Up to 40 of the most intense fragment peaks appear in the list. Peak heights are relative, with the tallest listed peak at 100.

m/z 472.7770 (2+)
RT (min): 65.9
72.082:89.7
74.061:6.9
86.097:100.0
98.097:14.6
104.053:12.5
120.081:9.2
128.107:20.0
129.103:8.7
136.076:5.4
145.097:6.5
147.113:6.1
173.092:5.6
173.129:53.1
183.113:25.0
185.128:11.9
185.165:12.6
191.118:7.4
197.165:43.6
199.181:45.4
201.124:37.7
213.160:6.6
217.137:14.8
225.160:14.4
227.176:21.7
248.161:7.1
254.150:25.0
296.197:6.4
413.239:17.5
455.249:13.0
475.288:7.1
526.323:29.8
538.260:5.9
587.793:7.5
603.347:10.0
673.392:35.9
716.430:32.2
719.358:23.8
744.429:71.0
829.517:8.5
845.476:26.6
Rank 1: VTAFIVER(+10.01) (confidence 99%)
Calculated mass: 943.5366 Da
Error: +3.0 ppm
Intensity explained: 63%
Bonds covered: 6 of 7
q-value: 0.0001
Neutral mass: 943.539 Da
Residues the ladder does not order: V6-E7
Interpreted peaks:
72.082: Imm-V
74.061: Imm-T
86.097: Imm-L/I
120.081: Imm-F
145.097: internal-TA-CO
173.092: internal-TA
173.129: a2
183.113: b2-H2O
185.128: y1
185.165: internal-IV-CO
201.124: b2
213.160: internal-IV
254.150: b3-H2O
413.239: y3
526.323: y4
673.392: y5
744.429: y6
845.476: y7

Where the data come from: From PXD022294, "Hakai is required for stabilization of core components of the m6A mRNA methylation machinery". Sample from Drosophila melanogaster. Experimental condition: strain: S2R+; material: cells; silac mix: Hakai knockdown (heavy) vs lacZ control knockdown (light), forward. Proteolytic enzyme: trypsin. Fragmentation: HCD; instrument: Q Exactive Plus.